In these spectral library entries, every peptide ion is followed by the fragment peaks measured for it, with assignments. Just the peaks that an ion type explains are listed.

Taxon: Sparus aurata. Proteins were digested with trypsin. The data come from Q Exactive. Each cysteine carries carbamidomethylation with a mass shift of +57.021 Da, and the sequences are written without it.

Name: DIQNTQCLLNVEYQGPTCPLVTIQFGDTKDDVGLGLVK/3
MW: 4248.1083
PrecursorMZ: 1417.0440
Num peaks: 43
343.1601 18 NVE internal
344.1567 17 QNT internal
357.1760 38 b3
371.1737 26 CPL internal
416.2858 39 y4
470.2441 16 CPLV internal
554.2541 17 b5-H2O
572.2668 57 b5
586.3896 75 y6
685.4573 66 y7
700.3221 23 b6
732.3889 18 y14^2
796.4158 27 y15^2
800.4855 55 y8
843.3329 26 b7-NH3
860.3546 26 b7
903.4853 83 y17^2
915.5132 52 y9
953.0222 36 y18^2
973.4379 37 b8
1058.0879 46 y20^2
1069.5033 32 b9-NH3
1086.5183 26 b9
1144.6549 74 y11
1237.1519 41 y23^2
1259.6866 20 y12
1265.6672 83 y24^2
1299.6349 47 b11
1300.6400 49 b11 M+1
1316.7095 94 y13
1321.1833 23 y25-NH3^2
1321.6791 43 y25-NH3^2 M+1
1411.2172 30 y26^2
1411.7216 57 y26^2 M+1
1463.7717 59 y14
1475.7467 24 y27^2
1573.7876 19 y29-NH3^2
1574.8024 63 y15-NH3
1591.8259 47 y15
1704.9059 30 y16
1805.9568 100 y17
1905.0497 32 y18
2115.1614 55 y20
Chance of being right: 99%

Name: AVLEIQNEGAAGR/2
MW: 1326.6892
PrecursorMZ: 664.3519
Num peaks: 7
171.1126 88 b2
284.1979 80 b3
413.2383 63 b4
431.2372 54 y5
674.3201 100 y7
802.3796 69 y8
915.4648 100 y9
Chance of being right: 99%

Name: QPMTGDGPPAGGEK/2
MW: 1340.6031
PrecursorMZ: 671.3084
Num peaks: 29
101.0711 13 a1
102.0551 16 E immonium
104.0531 33 M immonium
129.1023 86 y1-H2O
130.0863 45 y1-NH3
147.1127 46 y1
159.0758 9 TG internal
205.1003 28 MT-CO internal
208.1079 34 b2-H2O
209.0916 20 b2-NH3
233.0949 12 MT internal
258.1445 13 y2-H2O
283.1394 11 PAGG internal
331.1230 9 TGDG internal
333.1766 12 y3
340.1322 33 b3-NH3
390.1976 30 y4
441.1824 11 b4-NH3
461.2328 13 y5
558.2864 22 y6
612.2413 30 b6-H2O
655.3398 46 y7
662.3022 100 precursor-H2O^2
669.2626 16 b7-H2O
712.3604 91 y8
827.3846 13 y9
884.4086 38 y10
985.4507 22 y11
1116.5013 10 y12
Chance of being right: 99%

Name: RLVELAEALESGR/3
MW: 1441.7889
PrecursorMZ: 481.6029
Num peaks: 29
102.0553 38 E immonium
112.0872 16 R-NH3 immonium
157.1332 33 LA-CO internal
158.0922 23 y1-NH3
173.0918 17 AE-CO internal
175.1191 48 y1
183.0765 12 AE-H2O internal
185.1281 15 LA internal
201.0867 27 AE internal
215.1136 12 y2-NH3
232.1394 10 y2
302.1448 15 y3-NH3
319.1724 76 y3
369.2603 12 b3
430.2039 21 y4-H2O
448.2153 91 y4
470.3100 13 a4
498.3029 100 b4
561.2983 71 y5
583.3906 20 a5
611.3879 80 b5
632.3344 47 y6
654.4269 34 a6
682.4255 63 b6
761.3765 28 y7
783.4677 27 a7
811.4666 94 b7
854.5065 15 a8
882.5019 34 b8
Chance of being right: 99%

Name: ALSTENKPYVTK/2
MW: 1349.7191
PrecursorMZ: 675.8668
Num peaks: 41
102.0552 5 E immonium
129.1022 37 y1-H2O
130.0864 17 y1-NH3
147.1126 33 y1
157.1334 100 a2
161.0920 3 ST-CO internal
171.0762 9 ST-H2O internal
185.1283 47 b2
189.0868 6 ST internal
201.1230 7 LS internal
216.0977 4 EN-CO internal
230.1498 14 y2-H2O
231.0974 8 TE internal
243.1445 7 NK internal
244.0917 4 EN internal
248.1602 41 y2
254.1496 8 b3-H2O
261.1234 10 PY internal
272.1595 7 b3
347.2278 9 y3
355.1974 6 b4-H2O
360.1902 10 PYV internal
432.1719 7 STEN internal
461.2399 4 PYVT internal
488.2859 5 KPYV internal
540.2900 10 y9^2
574.7988 4 y10-H2O^2
575.2954 7 y10-NH3^2
583.8060 32 y10^2
589.3320 6 y5-H2O
607.3438 67 y5
616.2910 5 b6
640.3475 8 y11^2
666.8597 4 precursor-H2O^2
735.4404 9 y6
849.4813 16 y7
960.5086 3 y8-H2O
978.5287 10 y8
1004.4966 6 b9
1079.5708 13 y9
1166.6008 24 y10
Chance of being right: 99%